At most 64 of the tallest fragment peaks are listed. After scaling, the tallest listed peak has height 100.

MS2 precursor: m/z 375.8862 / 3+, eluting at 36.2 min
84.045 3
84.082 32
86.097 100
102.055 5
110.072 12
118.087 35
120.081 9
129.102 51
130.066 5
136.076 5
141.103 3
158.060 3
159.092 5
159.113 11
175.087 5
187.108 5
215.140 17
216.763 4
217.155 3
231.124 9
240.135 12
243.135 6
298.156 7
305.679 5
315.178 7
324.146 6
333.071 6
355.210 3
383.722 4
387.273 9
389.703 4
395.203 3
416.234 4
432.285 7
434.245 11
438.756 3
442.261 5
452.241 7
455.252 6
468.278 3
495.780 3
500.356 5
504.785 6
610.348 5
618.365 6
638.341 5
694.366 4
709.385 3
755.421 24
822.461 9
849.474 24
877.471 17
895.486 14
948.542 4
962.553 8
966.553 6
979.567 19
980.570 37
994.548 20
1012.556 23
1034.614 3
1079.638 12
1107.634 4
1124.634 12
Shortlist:
1. LEKHWKSVV - very strong
Modifications: none | Elemental formula: C53H84N14O13 | Precursor mass error: +2.3 ppm | Intensity explained: 51% | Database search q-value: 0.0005
Assigned peaks: imm E-H2O 84.045, imm K-NH3 84.082, imm L/I 86.097, imm E 102.055, imm H 110.072, y1 118.087, imm W 159.092, internal SV-CO 159.113, internal SV 187.108, a2 215.140, y2 217.155, b2 243.135, internal HW 324.146, internal EKH 395.203, y4 432.285, y7²⁺ 442.261, internal KHW 452.241, b7²⁺ 455.252, b8-H2O²⁺ 495.780, b8²⁺ 504.785, y5 618.365, b5 694.366, y6 755.421, b6 822.461, y8-H2O 994.548, y8 1012.556

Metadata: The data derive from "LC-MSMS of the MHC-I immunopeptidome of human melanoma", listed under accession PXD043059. In terms of species, the sample is from Homo sapiens. Experimental condition: extract: MHC class I immunoprecipitated peptides. Undigested sample; no protease applied. Data acquired on orbitrap.